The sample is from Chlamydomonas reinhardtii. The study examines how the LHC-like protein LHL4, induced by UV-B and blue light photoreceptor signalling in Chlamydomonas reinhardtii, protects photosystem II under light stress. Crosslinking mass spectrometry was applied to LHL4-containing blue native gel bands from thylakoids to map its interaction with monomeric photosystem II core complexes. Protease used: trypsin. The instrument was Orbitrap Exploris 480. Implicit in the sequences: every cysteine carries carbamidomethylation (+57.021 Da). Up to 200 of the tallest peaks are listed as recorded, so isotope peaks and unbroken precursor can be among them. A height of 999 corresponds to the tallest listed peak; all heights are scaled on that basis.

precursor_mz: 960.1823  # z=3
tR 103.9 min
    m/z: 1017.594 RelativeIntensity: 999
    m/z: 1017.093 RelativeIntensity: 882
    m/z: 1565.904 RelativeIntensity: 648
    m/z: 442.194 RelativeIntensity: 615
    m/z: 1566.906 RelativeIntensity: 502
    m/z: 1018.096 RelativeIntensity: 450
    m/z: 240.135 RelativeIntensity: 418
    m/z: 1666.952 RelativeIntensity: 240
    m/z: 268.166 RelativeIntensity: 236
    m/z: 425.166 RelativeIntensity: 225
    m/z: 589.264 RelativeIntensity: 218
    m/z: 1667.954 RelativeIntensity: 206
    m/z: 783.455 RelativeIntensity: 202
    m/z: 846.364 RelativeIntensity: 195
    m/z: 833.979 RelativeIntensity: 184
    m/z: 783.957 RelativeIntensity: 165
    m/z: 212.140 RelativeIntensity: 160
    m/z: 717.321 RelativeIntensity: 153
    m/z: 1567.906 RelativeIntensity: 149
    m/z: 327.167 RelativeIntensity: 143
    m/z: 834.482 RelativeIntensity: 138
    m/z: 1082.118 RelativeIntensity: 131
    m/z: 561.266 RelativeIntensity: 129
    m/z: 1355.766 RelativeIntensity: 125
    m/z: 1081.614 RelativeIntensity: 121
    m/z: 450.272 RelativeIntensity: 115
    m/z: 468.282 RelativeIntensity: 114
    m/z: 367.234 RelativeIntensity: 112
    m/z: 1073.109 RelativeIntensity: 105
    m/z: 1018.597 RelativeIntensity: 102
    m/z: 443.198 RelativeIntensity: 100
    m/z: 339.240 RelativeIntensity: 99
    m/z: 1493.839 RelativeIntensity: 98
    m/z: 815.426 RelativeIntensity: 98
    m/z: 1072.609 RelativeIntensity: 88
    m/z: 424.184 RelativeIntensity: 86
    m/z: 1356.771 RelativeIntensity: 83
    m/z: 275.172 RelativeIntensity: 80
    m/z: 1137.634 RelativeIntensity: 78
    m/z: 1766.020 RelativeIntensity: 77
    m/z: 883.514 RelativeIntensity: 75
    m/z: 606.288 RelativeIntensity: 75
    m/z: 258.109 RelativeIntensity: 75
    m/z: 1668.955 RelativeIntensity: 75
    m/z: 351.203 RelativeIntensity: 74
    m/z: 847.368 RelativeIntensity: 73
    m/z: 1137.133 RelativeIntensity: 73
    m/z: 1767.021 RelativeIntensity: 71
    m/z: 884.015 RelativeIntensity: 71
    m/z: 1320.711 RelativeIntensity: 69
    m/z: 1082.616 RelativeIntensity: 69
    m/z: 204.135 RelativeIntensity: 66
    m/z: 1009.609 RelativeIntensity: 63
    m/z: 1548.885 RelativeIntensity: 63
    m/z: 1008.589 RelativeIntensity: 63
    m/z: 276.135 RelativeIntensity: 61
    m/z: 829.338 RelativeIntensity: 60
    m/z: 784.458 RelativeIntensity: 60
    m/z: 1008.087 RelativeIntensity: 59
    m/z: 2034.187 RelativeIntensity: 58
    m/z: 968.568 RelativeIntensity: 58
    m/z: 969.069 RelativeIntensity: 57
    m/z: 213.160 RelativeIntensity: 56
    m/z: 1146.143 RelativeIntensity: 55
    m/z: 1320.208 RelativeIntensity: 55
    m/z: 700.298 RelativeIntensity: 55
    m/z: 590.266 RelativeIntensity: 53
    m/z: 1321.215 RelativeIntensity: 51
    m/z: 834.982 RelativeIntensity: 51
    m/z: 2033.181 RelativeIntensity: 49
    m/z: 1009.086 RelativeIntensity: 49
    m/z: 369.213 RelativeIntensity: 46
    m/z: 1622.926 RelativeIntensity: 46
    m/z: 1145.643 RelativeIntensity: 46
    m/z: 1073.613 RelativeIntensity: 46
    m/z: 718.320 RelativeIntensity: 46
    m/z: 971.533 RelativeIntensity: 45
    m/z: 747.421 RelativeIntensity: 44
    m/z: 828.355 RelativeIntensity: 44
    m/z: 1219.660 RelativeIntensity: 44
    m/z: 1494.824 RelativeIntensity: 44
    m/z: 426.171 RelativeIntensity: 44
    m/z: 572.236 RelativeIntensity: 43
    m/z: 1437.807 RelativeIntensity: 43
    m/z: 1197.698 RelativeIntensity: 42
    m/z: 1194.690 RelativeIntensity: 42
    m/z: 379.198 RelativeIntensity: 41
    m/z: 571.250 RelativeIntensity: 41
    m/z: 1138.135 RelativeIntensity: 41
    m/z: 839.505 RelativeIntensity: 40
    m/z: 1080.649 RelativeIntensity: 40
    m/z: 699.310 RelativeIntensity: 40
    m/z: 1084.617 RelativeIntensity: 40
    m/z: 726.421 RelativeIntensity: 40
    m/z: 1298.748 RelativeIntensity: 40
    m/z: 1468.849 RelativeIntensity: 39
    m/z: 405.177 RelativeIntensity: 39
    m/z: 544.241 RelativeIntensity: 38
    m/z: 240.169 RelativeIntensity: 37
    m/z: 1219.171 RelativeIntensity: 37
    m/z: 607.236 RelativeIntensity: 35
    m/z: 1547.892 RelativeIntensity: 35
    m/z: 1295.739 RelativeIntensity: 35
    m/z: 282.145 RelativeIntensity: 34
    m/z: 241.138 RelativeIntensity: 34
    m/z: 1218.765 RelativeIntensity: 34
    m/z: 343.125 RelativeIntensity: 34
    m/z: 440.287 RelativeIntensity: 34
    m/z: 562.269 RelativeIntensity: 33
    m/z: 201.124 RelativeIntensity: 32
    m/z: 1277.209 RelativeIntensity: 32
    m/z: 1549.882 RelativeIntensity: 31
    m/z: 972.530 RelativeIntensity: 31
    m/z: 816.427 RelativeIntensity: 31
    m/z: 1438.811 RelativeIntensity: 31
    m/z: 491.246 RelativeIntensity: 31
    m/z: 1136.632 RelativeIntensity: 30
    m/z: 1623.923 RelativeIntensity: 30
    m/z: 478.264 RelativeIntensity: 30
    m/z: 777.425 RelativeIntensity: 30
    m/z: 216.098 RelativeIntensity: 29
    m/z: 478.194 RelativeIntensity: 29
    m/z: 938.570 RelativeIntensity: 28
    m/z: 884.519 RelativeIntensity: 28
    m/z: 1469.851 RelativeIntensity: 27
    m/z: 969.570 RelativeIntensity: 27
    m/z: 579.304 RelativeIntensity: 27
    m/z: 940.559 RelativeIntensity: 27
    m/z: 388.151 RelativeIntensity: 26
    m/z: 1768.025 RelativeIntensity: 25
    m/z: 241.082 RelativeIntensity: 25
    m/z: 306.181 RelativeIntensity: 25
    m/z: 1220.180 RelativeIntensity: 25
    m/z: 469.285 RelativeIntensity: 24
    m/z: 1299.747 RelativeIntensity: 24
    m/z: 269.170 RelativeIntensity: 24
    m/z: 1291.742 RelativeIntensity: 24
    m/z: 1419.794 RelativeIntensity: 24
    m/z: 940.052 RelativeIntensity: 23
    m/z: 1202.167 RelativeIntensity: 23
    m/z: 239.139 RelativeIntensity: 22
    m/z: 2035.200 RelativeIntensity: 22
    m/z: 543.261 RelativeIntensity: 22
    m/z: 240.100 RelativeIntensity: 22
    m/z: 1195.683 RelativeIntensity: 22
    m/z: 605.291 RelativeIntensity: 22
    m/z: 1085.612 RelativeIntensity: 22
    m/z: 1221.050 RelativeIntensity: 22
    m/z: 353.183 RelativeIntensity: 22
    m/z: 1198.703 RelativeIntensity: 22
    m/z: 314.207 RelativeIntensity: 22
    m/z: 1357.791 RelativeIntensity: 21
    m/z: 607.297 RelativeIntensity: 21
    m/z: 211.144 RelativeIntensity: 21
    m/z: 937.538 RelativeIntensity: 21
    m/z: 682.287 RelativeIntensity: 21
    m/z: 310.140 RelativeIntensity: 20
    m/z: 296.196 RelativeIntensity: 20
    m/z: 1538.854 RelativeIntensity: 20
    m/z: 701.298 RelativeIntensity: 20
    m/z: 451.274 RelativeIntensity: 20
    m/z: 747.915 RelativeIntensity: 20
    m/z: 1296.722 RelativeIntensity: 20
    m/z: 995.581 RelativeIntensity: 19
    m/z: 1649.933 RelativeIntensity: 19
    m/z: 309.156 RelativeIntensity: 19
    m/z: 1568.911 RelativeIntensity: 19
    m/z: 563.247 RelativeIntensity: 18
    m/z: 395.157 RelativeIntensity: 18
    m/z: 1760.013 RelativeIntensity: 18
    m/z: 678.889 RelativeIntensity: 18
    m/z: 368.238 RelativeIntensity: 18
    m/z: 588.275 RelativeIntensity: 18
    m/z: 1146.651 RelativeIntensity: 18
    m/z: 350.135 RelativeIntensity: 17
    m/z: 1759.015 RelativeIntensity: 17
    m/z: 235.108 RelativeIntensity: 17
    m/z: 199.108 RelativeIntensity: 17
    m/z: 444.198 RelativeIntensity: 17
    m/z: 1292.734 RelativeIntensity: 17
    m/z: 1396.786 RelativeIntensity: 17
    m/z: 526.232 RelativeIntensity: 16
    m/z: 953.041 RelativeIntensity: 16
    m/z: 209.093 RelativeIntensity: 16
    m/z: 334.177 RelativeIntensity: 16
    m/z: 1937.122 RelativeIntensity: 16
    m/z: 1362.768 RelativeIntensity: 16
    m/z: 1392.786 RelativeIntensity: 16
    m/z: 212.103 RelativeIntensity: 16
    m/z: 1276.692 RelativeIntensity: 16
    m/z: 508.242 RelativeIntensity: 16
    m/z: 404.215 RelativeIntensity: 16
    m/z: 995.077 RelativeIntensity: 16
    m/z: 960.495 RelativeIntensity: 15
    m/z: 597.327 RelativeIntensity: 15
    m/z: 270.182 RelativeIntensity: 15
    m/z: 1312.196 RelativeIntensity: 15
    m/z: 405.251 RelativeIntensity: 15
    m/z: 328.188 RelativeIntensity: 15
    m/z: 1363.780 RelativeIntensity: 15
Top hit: [+26.0157]-VNSDFQEPGLVTPLGTLLRPLNSEAGK [85%]
Theoretical neutral mass: 2877.5236 Da
Share of listed intensity explained: 84%
From protein: Photosystem II reaction center protein H (psbH, P22666)
Observed mass: 2877.525 Da
Stretches of unproven order: V1-N2, P20-L21, G26-K27
Peak annotations:
int. TP	199.11
int. VT	201.12
y2	204.14
int. PL	211.14
a2	212.14
int. LV	213.16
int. QE-H2O	240.10
b2	240.14
b2 iso1	241.14
int. QE	258.11
int. PGL	268.17
int. PGL iso1	269.17
int. GLV	270.18
y3	275.17
int. FQ	276.14
int. LVT-H2O	296.20
b3-H2O	309.16
b3-NH3	310.14
int. LVT	314.21
b3	327.17
int. SDF	350.14
int. PGLV	367.23
int. PGLV iso1	368.24
int. TPLG	369.21
y4	404.22
int. FQE	405.18
b4-H2O	424.18
b4-NH3	425.17
b4-NH3 iso1	426.17
b4	442.19
b4 iso1	443.20
b4 iso2	444.20
int. PGLVT	468.28
int. PGLVT iso1	469.29
int. SDFQ	478.19
y5	491.25
a5	561.27
a5 iso1	562.27
b5-H2O	571.25
b5-NH3	572.24
b5	589.26
b5 iso1	590.27
y6	605.29
b6-H2O	699.31
b6-NH3	700.30
b6-NH3 iso1	701.30
b6	717.32
b6 iso1	718.32
y14-NH3++	726.42
y15++	783.46
y15++ iso1	783.96
y15++ iso2	784.46
y8	815.43
y8 iso1	816.43
b7-H2O	828.36
b7-NH3	829.34
y16++	833.98
y16++ iso1	834.48
y16++ iso2	834.98
b7	846.36
b7 iso1	847.37
y17++	883.51
y17++ iso1	884.02
y17++ iso2	884.52
y18++	940.05
y18++ iso1	940.56
y19++	968.57
y19++ iso1	969.07
y19++ iso2	969.57
y9	971.53
y9 iso1	972.53
y20-H2O++	1008.09
y20-H2O++ iso1	1008.59
y20-H2O++ iso2	1009.09
y20++	1017.09
y20++ iso1	1017.59
y20++ iso2	1018.10
y20++ iso3	1018.60
y21-H2O++	1072.61
y21-H2O++ iso1	1073.11
y21-H2O++ iso2	1073.61
y21++	1081.61
y21++ iso1	1082.12
y21++ iso2	1082.62
y10	1084.62
y10 iso1	1085.61
y22-H2O++	1136.63
y22-NH3++	1137.13
y22-NH3++ iso1	1137.63
y22-NH3++ iso2	1138.14
y22++	1145.64
y22++ iso1	1146.14
y22++ iso2	1146.65
y11	1197.70
y11 iso1	1198.70
y23++	1219.17
y24++	1276.69
y12	1298.75
y12 iso1	1299.75
y25++	1320.21
y25++ iso1	1320.71
y25++ iso2	1321.22
y13	1355.77
y13 iso1	1356.77
y14	1468.85
y14 iso1	1469.85
y15-H2O	1547.89
y15-NH3	1548.89
y15-NH3 iso1	1549.88
y15	1565.90
y15 iso1	1566.91
y15 iso2	1567.91
y15 iso3	1568.91
y16-NH3	1649.93
y16	1666.95
y16 iso1	1667.95
y16 iso2	1668.96
y17	1766.02
y17 iso1	1767.02
y17 iso2	1768.03
y20	2033.18
y20 iso1	2034.19
y20 iso2	2035.20